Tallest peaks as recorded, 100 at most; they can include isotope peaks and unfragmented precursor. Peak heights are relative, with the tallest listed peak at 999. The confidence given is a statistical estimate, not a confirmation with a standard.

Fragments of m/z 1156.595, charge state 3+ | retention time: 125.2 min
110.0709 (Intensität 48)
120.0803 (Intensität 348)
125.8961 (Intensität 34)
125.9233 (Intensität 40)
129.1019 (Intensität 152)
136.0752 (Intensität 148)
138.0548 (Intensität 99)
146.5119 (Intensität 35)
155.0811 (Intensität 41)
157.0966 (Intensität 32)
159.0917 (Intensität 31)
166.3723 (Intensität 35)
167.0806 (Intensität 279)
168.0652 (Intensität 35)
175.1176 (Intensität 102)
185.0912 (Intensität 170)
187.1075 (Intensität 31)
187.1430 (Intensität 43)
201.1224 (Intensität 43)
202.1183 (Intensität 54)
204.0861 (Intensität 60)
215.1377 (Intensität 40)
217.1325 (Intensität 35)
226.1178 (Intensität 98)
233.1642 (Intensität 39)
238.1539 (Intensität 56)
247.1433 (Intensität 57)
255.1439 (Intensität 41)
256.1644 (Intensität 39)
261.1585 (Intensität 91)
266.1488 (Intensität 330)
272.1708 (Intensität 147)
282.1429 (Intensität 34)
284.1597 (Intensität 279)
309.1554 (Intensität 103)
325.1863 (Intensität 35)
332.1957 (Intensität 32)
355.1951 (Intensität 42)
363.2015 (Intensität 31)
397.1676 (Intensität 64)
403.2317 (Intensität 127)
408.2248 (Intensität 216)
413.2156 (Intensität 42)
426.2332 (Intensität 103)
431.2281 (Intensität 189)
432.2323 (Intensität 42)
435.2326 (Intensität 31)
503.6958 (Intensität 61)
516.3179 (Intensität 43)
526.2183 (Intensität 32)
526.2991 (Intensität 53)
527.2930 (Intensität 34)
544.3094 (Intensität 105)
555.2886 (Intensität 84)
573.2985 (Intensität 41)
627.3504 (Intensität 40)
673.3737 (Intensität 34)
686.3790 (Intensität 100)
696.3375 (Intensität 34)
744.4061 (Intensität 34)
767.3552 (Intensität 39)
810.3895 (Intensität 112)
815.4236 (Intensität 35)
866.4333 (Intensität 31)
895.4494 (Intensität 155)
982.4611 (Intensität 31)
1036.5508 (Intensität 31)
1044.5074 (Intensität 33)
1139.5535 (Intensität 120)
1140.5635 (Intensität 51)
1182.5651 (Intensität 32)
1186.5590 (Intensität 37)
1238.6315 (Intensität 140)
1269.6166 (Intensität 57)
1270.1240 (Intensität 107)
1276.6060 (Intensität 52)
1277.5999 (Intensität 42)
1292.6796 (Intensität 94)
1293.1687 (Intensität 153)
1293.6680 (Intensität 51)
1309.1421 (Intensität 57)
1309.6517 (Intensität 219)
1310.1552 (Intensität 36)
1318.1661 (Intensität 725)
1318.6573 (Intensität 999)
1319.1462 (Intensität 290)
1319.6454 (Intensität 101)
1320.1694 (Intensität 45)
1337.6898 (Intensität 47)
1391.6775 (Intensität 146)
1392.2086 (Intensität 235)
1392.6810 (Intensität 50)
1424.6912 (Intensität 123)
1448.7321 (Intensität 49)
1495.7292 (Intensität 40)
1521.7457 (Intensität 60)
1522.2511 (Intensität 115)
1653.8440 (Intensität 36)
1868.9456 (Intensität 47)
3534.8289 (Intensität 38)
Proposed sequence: AAPSVFIFPPSDEQLKSGTASVVCLLNNFYPR (prob. 0.99)
PTMs: none
Calculated mass: 3466.7595 Da
Share of listed intensity explained: 66%
Bond coverage: 16 of 31
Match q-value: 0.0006
Order taken from the database: A1-V5, P10-L15, K16-S17, G18-S21, N28-F29
Fragment matches:
Imm-F: 120.08
Imm-Y: 136.08
int. PS-CO: 157.10
int. PS-H2O: 167.08
y1: 175.12
int. PS: 185.09
int. SV: 187.11
int. FI-CO: 233.16
int. VF: 247.14
y2-NH3: 255.14
int. FI: 261.16
int. PSV-H2O: 266.15
y2: 272.17
int. PPS: 282.14
int. PSV: 284.16
b4-H2O: 309.16
int. APSV: 355.20
int. PPSD: 397.17
b5-H2O: 408.22
b5: 426.23
int. PSVF: 431.23
int. PSVF M+1: 432.23
y3: 435.23
int. PSVFI: 544.31
b6-H2O: 555.29
b6: 573.30
b7: 686.38
y5: 696.34
y6: 810.39
b8-H2O: 815.42
y8: 1036.55
y9: 1139.55
y9 M+1: 1140.56
y10: 1238.63
y23 2+: 1269.62
y23 2+ M+1: 1270.12
y24-H2O 2+: 1309.14
y24-NH3 2+: 1309.65
y24-NH3 2+ M+1: 1310.16
y24 2+: 1318.17
y24 2+ M+1: 1318.66
y11: 1337.69
y25 2+: 1391.68
y27 2+: 1521.75
y27 2+ M+1: 1522.25
y15: 1653.84
y17: 1868.95

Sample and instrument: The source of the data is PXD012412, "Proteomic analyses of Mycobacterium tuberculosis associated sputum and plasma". The study's record names Mycobacterium tuberculosis and Homo sapiens. For digestion, trypsin was used. The measurements used Q Exactive as the mass spectrometer and HCD for fragmentation.